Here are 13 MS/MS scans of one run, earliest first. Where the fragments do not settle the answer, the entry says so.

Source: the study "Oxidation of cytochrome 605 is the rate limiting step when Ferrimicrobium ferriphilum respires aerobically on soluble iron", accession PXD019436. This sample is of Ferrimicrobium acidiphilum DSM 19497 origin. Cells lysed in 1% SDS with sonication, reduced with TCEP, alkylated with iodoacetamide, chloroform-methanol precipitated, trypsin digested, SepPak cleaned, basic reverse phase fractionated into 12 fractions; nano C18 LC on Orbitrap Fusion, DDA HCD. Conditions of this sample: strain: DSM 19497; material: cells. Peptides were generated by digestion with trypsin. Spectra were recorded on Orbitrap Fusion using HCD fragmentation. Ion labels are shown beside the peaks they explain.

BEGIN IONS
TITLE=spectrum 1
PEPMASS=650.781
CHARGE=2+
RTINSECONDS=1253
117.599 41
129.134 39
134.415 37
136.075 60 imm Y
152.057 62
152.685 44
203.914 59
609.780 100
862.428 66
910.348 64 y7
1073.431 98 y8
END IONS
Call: QVYDQM(ox)M(ox)EPK (60%)
Observed mass: 1299.547 Da

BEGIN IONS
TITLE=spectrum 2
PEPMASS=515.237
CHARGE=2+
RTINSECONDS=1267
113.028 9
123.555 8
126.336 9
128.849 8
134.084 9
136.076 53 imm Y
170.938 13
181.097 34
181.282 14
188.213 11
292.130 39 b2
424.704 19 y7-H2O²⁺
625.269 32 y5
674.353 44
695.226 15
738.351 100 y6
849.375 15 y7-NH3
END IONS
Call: YQLDM(ox)STR (90%)
PTMs: oxidation on M5 | Observed mass: 1028.459 Da

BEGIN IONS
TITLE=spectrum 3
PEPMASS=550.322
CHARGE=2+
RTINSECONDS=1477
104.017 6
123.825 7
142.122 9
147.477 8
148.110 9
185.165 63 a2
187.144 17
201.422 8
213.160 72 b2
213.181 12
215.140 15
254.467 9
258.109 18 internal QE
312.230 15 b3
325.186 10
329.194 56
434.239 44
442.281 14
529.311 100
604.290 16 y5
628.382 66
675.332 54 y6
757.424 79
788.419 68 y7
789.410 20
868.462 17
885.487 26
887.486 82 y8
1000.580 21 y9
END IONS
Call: VLVLAQEEAK (99%)
PTMs: none | Observed mass: 1098.629 Da
Likely also present: LTQEVSLPGR (2+), giving b2 215.140, y3 329.194, y4 442.281, y5 529.311, y6 628.382, y7 757.424, y8 885.487

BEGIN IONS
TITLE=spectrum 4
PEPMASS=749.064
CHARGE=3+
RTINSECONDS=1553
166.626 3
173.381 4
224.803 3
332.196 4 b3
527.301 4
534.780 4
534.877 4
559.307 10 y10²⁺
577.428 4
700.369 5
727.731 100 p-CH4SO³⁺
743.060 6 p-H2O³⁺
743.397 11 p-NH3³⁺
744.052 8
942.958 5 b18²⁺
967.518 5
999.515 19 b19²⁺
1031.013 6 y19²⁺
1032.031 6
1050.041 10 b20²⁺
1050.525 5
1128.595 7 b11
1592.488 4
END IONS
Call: ALFAQGSRPAEGRPELM(ox)GITK (90%)
PTMs: oxidation on M17 | Observed mass: 2244.170 Da

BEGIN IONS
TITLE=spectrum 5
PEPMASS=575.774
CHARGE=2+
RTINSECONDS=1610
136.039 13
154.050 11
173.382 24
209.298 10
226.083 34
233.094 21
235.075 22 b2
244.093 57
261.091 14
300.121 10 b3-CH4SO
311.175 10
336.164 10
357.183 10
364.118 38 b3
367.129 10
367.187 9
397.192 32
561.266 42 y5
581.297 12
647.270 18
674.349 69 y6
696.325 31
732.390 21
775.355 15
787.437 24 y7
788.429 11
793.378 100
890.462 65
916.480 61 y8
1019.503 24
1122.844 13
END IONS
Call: SM(ox)EIIAEEGR (90%)
PTMs: oxidation on M2 | Observed mass: 1149.533 Da

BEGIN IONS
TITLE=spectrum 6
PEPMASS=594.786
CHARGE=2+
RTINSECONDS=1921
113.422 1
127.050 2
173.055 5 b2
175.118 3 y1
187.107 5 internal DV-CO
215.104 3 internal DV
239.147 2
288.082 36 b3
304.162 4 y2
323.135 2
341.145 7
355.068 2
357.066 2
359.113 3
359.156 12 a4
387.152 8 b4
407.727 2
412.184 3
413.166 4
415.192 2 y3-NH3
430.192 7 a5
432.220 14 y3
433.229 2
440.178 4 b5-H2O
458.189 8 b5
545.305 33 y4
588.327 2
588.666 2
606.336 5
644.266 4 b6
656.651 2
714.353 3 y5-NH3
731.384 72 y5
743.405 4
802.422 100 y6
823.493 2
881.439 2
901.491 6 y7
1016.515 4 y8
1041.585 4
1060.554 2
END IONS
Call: GDDVAWLQER (99%)
PTMs: none | Observed mass: 1187.557 Da

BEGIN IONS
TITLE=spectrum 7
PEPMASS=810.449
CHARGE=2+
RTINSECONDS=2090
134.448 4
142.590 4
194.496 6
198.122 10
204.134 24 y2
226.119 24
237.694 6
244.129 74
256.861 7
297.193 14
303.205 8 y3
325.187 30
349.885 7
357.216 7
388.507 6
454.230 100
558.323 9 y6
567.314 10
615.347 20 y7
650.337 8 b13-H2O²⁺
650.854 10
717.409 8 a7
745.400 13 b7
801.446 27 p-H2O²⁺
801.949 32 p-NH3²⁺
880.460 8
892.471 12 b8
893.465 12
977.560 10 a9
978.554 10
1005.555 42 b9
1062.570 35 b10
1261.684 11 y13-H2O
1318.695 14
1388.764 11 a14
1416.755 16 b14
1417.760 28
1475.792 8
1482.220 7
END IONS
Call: RPSGSFIFLGPTGVGK (90%)
PTMs: none | Observed mass: 1618.883 Da

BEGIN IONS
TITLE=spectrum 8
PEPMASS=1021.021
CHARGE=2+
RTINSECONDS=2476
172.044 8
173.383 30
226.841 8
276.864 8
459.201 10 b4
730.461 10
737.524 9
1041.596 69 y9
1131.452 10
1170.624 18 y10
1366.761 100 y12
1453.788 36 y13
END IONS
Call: ESIEESPVEPVDIVETLR (90%)
PTMs: none | Observed mass: 2040.027 Da

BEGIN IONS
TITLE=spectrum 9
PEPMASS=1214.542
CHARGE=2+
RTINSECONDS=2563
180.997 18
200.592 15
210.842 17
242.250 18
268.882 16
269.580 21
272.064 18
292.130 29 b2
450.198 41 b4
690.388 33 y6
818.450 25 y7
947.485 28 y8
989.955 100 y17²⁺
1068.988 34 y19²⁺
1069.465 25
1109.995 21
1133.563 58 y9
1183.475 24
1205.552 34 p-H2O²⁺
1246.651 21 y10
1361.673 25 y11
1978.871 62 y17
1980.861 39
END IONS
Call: YQGTPSSC(cam)ADDIWEQGMEILK (90%)
PTMs: carbamidomethylation on C8 | Observed mass: 2427.069 Da

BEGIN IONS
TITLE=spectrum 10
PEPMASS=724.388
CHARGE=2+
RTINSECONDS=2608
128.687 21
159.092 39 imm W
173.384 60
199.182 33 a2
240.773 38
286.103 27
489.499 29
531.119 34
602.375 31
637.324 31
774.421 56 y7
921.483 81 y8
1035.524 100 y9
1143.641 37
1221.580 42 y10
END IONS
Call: LLWNFGDINSLR (90%)
PTMs: none | Observed mass: 1446.761 Da

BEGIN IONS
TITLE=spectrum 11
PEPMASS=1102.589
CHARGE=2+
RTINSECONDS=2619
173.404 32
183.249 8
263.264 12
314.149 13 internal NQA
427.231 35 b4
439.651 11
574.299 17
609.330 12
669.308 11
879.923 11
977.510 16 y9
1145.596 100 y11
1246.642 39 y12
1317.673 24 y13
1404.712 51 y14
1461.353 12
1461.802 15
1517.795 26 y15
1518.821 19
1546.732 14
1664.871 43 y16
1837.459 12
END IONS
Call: INQAIFLSATPAPYEIAASAR (90%)
PTMs: none | Observed mass: 2203.163 Da

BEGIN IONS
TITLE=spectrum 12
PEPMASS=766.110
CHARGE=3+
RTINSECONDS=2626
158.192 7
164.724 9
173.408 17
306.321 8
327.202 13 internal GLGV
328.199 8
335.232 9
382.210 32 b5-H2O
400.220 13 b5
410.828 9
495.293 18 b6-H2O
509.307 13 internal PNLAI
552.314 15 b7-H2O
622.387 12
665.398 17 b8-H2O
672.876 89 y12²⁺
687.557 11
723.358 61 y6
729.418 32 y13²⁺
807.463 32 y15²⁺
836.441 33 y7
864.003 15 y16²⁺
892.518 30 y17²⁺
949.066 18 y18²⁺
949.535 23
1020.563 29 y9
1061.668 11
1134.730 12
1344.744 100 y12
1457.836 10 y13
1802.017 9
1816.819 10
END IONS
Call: GGALTIGLGVIPNLAILPHADQR (90%)
PTMs: none | Observed mass: 2295.308 Da

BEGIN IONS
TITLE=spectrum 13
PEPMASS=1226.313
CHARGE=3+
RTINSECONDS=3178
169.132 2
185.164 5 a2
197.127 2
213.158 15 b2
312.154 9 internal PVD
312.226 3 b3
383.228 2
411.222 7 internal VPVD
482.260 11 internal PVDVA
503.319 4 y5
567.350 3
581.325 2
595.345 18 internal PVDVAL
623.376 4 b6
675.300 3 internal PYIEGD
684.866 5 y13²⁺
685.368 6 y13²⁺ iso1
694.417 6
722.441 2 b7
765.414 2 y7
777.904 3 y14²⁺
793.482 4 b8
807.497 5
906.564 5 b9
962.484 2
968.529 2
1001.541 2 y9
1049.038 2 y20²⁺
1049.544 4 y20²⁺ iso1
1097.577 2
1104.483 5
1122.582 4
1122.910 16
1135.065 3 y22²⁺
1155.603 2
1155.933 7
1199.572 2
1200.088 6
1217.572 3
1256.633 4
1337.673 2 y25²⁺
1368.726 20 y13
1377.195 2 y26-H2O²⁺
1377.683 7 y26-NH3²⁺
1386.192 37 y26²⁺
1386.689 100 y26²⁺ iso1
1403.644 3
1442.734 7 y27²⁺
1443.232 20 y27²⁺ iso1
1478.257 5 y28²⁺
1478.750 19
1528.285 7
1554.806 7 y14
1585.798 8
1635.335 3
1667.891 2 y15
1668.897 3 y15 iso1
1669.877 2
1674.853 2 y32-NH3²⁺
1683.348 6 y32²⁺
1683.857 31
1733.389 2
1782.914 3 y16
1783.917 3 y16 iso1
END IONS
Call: LVVPVDVALPYIEGDGTGVDIWPAAQHVFDTALAK (99%)
PTMs: none | Observed mass: 3675.917 Da